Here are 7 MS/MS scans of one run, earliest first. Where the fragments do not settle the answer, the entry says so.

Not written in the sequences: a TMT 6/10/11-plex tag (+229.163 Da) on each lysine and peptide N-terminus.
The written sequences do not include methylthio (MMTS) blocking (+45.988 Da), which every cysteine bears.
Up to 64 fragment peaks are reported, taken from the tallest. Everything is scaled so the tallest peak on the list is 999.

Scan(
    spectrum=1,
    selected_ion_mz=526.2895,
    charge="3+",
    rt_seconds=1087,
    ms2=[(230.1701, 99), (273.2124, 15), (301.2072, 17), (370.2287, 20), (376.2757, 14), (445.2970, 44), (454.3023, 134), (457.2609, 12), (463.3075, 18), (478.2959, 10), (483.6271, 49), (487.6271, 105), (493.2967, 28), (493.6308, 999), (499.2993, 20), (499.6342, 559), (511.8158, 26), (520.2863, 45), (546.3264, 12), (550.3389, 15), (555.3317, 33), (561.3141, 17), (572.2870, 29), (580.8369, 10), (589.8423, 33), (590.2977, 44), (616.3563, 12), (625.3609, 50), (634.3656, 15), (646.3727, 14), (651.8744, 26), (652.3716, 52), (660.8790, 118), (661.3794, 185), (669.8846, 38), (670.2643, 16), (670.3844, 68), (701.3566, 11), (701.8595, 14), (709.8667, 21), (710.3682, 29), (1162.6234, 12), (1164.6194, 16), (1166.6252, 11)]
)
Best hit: AS(ph)SDKSSK
Posterior probability: 0.75
Other possibilities: ASS(ph)DKSSK, probability 0.20
The fragments leave the site open.
Fragment annotation (best match):
y(1): 376.28
y(2): 463.31
y(3): 550.34
y(4)++: 454.30
y(5)++: 511.82
y(6)++: 555.33
b(1): 301.21
b(4): 670.26
y(2)-H2O: 445.30
y(6)-H2O++: 546.33
y(7)-H3PO4++: 589.84
b(2)-H3PO4: 370.23
b(3)-H3PO4: 457.26
b(4)-H3PO4: 572.29
a(1): 273.21
precursor-H3PO4+++: 493.63
precursor-H2O+++: 520.29
tag ion: 230.17

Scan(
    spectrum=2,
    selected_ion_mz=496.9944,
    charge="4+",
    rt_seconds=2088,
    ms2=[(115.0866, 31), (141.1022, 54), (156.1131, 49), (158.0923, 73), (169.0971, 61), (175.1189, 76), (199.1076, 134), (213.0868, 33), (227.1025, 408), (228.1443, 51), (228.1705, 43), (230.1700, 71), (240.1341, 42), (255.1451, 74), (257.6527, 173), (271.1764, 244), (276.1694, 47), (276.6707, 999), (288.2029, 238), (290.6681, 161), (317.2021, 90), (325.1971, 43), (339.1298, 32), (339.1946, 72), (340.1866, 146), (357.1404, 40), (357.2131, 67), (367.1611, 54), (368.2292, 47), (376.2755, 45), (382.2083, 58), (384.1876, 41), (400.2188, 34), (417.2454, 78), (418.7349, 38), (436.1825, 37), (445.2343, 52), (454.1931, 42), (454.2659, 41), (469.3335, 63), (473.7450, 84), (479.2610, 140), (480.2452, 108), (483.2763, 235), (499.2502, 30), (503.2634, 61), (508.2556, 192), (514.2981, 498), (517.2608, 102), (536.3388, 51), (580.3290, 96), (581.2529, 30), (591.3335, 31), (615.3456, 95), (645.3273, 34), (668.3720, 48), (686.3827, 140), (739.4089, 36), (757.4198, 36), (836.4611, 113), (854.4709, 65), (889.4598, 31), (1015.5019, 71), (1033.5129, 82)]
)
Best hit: SPS(ph)PPPDGSPAATPEIR
Posterior probability: 0.95
PTMs: phosphorylation on S3 | Intensity explained: 45%
Fragment annotation:
y(1): 175.12
y(2): 288.20
y(3): 417.25
y(4): 514.30
y(4)++: 257.65
y(5): 615.35
y(6): 686.38
y(7): 757.42
y(8): 854.47
b(1): 317.20
b(3): 581.25
y(1)-NH3: 158.09
y(2)-NH3: 271.18
y(3)-NH3: 400.22
y(6)-H2O: 668.37
y(7)-H2O: 739.41
y(8)-H2O: 836.46
y(8)-H2O++: 418.73
y(13)-H2O++: 645.33
b(3)-H3PO4: 483.28
b(4)-H3PO4: 580.33
b(7)-H3PO4: 889.46
b(9)-H3PO4: 1033.51
PAA internal: 240.13
PEI internal: 340.19
PDGS internal: 357.14
PPDG internal: 367.16
PPDGS internal: 454.19
tag ion: 230.17

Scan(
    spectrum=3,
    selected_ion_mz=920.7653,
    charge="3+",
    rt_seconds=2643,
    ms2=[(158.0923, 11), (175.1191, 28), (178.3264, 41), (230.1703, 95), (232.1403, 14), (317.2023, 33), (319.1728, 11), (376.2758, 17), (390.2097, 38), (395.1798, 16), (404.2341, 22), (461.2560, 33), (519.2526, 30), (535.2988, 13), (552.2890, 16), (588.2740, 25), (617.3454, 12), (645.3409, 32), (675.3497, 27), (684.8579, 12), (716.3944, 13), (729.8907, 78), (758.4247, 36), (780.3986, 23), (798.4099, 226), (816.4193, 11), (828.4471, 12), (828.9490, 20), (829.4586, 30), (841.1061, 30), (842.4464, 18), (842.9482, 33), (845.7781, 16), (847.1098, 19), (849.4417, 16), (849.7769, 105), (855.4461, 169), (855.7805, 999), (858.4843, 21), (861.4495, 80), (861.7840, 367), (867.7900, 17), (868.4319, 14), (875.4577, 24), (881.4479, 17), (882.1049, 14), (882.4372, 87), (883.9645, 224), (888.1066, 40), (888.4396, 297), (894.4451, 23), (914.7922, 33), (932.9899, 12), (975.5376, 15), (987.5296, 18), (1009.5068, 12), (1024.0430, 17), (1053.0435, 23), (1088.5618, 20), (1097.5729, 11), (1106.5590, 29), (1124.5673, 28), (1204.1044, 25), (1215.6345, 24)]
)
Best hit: SSGPSLAGTVESRPQT(ph)PLS(ph)EASGR
Posterior probability: 0.90
Other possibilities: SSGPSLAGTVES(ph)RPQTPLS(ph)EASGR, probability 0.10
The fragments leave the site open.
PTMs: phosphorylation on T16 and phosphorylation on S19 | Intensity explained: 29%
Fragment annotation (best match):
y(1): 175.12
y(2): 232.14
y(3): 319.17
y(4): 390.21
y(5): 519.25
b(1): 317.20
b(2): 404.23
b(3): 461.26
b(5): 645.34
b(6): 758.42
b(7): 829.46
b(9): 987.53
b(11): 1215.63
b(13)++: 729.89
b(15)++: 842.45
y(1)-NH3: 158.09
y(6)-H3PO4: 588.27
y(8)-H3PO4: 798.41
b(16)-H3PO4++: 883.96
a(5): 617.35
precursor-H3PO4+++: 888.11
tag ion: 230.17
b(15)++ M+1: 842.95

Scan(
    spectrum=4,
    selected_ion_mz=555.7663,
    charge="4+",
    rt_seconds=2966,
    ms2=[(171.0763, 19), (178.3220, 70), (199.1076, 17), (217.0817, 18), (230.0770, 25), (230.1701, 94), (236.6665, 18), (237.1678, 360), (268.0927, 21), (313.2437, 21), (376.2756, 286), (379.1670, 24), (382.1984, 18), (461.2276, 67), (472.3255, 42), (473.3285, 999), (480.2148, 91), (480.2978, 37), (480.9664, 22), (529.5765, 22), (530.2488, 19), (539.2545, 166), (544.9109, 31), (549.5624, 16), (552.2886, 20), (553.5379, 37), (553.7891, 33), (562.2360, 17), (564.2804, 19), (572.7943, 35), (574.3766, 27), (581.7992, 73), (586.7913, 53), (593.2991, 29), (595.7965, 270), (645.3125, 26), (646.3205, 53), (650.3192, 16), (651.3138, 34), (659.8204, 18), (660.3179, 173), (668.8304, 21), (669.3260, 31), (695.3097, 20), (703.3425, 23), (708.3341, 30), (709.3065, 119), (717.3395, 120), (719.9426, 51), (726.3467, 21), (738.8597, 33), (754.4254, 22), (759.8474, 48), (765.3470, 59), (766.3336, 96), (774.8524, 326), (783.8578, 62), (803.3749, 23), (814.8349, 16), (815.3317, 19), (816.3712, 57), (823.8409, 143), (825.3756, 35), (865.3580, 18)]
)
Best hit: CTLGDRSS(ph)LENDTPK
Posterior probability: 0.60
Other possibilities: CTLGDRS(ph)SLENDTPK, probability 0.35
The fragments leave the site open.
Fragment annotation (best match):
y(1): 376.28
y(2): 473.33
y(2)++: 237.17
y(3): 574.38
b(1): 379.17
b(2): 480.21
b(3): 593.30
b(4): 650.32
b(5): 765.35
b(6)++: 461.23
b(10)++: 709.31
b(11)++: 766.33
b(12)++: 823.84
b(8)-H3PO4++: 539.25
b(9)-H3PO4++: 595.80
b(10)-H3PO4++: 660.32
b(11)-H3PO4++: 717.34
b(12)-H3PO4++: 774.85
b(12)-H2O++: 814.83
b(12)-NH3++: 815.33
b(13)-H3PO4++: 825.38
b(13)-H2O++: 865.36
TP internal: 199.11
DT internal: 217.08
ND internal: 230.08
tag ion: 230.17

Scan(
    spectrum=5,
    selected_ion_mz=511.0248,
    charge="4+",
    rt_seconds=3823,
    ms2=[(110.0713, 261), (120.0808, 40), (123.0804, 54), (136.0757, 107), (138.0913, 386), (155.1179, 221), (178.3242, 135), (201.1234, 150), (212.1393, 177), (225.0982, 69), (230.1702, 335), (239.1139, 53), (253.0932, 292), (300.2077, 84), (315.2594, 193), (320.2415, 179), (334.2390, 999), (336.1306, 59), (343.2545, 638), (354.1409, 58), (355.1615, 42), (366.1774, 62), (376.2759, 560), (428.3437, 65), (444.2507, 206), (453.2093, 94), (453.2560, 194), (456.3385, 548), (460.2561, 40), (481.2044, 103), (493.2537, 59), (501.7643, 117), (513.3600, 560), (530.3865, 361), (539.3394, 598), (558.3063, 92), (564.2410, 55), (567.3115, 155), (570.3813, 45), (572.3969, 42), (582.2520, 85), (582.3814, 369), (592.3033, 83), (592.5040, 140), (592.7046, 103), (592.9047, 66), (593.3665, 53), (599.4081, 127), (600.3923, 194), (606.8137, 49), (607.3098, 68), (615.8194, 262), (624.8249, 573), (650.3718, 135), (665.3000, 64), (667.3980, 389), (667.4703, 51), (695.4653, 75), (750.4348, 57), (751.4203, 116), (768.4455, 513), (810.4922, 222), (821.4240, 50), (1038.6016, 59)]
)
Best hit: LLGS(ph)IDIDHTQYK
Posterior probability: 0.99
PTMs: phosphorylation on S4 | Intensity explained: 65%
Fragment annotation:
y(1): 376.28
y(2): 539.34
y(3): 667.40
y(4): 768.45
y(5)++: 453.26
y(7)++: 567.31
y(8)++: 624.82
b(1): 343.25
b(2): 456.34
b(3): 513.36
y(3)-NH3: 650.37
y(4)-H2O: 750.43
y(4)-NH3: 751.42
y(5)-H2O++: 444.25
y(6)-H2O++: 501.76
y(7)-H2O++: 558.31
y(8)-H2O++: 615.82
b(4)-H3PO4: 582.38
b(5)-H3PO4: 695.47
b(6)-H3PO4: 810.49
b(8)-H3PO4: 1038.60
a(1): 315.26
a(2): 428.34
DH-CO internal: 225.10
HT internal: 239.11
DH internal: 253.09
DHT-H2O internal: 336.13
DHT internal: 354.14
IDH internal: 366.18
DIDH internal: 481.20
Imm-H: 110.07
Imm-Y: 136.08
tag ion: 230.17

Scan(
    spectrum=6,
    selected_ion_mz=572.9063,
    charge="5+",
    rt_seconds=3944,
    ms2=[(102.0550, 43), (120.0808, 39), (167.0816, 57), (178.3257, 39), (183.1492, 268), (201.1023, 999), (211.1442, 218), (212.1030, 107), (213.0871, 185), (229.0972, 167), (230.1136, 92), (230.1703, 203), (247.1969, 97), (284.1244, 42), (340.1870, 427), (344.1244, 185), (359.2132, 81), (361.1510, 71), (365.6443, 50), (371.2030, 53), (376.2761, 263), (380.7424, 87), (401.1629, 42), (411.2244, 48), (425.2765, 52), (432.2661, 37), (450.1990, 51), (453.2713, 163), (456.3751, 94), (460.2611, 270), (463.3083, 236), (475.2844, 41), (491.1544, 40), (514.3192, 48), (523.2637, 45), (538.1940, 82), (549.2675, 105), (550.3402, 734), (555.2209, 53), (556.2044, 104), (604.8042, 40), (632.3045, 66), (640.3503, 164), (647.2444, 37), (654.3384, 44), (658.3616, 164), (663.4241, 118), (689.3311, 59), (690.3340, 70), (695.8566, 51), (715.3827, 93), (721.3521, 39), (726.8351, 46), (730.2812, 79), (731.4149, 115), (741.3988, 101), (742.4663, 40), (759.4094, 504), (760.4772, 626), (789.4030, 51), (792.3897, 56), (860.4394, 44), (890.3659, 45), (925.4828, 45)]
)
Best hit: ETPTTPS(ph)PEGVTAAPLEIPISSK
Posterior probability: 0.85
PTMs: phosphorylation on S7 | Intensity explained: 53%
Fragment annotation:
y(1): 376.28
y(2): 463.31
y(3): 550.34
y(4): 663.42
y(5): 760.48
y(5)++: 380.74
b(1): 359.21
b(2): 460.26
b(4): 658.36
b(5): 759.41
y(5)-H2O: 742.47
b(4)-H2O: 640.35
b(5)-H2O: 741.40
b(7)-H3PO4: 925.48
a(2): 432.27
a(5): 731.41
PEG internal: 284.12
PLE internal: 340.19
APLE internal: 411.22
PLEI internal: 453.27
PS(ph)PE internal: 491.15
PS(ph)PEGV internal: 647.24
Imm-E: 102.06
tag ion: 230.17

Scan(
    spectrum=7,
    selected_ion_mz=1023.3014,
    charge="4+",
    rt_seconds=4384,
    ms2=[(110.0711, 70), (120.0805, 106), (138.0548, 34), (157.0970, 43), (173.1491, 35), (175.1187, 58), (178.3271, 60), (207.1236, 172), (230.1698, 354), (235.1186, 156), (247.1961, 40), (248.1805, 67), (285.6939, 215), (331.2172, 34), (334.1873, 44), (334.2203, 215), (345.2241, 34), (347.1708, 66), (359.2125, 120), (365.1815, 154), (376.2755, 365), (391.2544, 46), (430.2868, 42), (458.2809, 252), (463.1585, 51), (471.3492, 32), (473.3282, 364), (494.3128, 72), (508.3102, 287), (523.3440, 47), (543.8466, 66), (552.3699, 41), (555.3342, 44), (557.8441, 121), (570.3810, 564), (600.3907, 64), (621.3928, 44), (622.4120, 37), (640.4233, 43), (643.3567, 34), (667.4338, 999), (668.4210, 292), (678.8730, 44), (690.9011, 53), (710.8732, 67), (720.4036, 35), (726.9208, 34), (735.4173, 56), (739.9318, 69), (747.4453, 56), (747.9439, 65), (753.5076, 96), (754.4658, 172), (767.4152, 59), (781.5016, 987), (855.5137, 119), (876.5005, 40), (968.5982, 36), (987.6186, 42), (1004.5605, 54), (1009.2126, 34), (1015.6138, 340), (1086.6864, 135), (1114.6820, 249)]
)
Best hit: EVPLLPHVPPTS(ph)PPKS(ph)PVSDTLSGALTSPPPK
Posterior probability: 0.45
Other possibilities: EVPLLPHVPPTS(ph)PPKSPVSDTLS(ph)GALTSPPPK, probability 0.15; EVPLLPHVPPTS(ph)PPKSPVS(ph)DTLSGALTSPPPK, probability 0.10; EVPLLPHVPPTS(ph)PPKSPVSDT(ph)LSGALTSPPPK, probability 0.05
The fragments leave the site open.
Fragment annotation (best match):
y(1): 376.28
y(2): 473.33
y(3): 570.38
y(3)++: 285.69
y(4): 667.43
y(4)++: 334.22
y(5): 754.47
y(6): 855.51
y(7): 968.60
b(1): 359.21
b(2): 458.28
b(3): 555.33
b(4): 668.42
b(5): 781.50
b(7): 1015.61
b(7)++: 508.31
b(8): 1114.68
b(8)++: 557.84
y(3)-H2O: 552.37
y(12)-NH3++: 690.90
b(12)-H3PO4++: 739.93
a(1): 331.22
a(2): 430.29
a(4): 640.42
a(5): 753.51
a(7): 987.62
a(8): 1086.69
PH-CO internal: 207.12
PH internal: 235.12
PHV internal: 334.19
PPTS(ph) internal: 463.16
Imm-H: 110.07
tag ion: 230.17

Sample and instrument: The sample was taken from Mus musculus. The study asks how the natural compound Corylin delays aging in mice, using proteome, phosphoproteome and lysine acetylome profiling of quadriceps, kidney and liver from male and female mice. Young, aged, and aged Corylin-treated mice are compared, with samples multiplexed by TMT 10-plex labeling alongside a pooled reference channel. These runs are the phosphoproteome part. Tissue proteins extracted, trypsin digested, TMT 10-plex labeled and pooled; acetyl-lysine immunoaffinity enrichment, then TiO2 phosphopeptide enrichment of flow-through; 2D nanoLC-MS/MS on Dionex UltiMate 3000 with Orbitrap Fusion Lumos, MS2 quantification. Protease used: trypsin. The data come from Orbitrap Fusion Lumos.